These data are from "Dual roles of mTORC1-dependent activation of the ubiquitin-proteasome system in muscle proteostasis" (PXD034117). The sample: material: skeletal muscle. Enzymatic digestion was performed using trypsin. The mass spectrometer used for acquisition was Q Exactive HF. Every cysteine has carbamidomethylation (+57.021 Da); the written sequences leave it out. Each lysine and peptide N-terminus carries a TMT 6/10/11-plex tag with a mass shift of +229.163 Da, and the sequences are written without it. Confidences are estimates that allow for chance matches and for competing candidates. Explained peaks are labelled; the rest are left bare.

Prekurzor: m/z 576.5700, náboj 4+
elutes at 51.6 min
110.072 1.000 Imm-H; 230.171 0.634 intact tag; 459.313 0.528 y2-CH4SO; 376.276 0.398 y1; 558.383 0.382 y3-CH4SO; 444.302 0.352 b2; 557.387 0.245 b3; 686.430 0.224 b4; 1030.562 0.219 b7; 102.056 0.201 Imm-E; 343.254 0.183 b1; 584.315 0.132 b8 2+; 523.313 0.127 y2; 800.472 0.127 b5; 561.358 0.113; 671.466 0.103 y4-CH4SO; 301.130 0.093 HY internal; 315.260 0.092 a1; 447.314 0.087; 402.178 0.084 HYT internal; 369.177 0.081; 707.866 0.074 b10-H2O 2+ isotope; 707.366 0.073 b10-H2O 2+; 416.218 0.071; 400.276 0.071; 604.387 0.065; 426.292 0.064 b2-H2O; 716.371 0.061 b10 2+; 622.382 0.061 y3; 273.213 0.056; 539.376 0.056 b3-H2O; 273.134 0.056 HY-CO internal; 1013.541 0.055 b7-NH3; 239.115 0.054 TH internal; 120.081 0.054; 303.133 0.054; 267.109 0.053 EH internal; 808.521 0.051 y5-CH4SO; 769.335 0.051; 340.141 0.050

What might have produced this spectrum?
ITIENTEHYTHLVM[Oxidation]K
Match confidence: 99%

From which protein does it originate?
Titin (Ttn, A2ASS6), residues 32464 to 32478.

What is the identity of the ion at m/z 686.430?
m/z 686.430: b4, the first 4 residues (ITIE), charge 1+.

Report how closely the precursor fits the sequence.
Computed m/z 576.5672, giving +4.9 ppm error.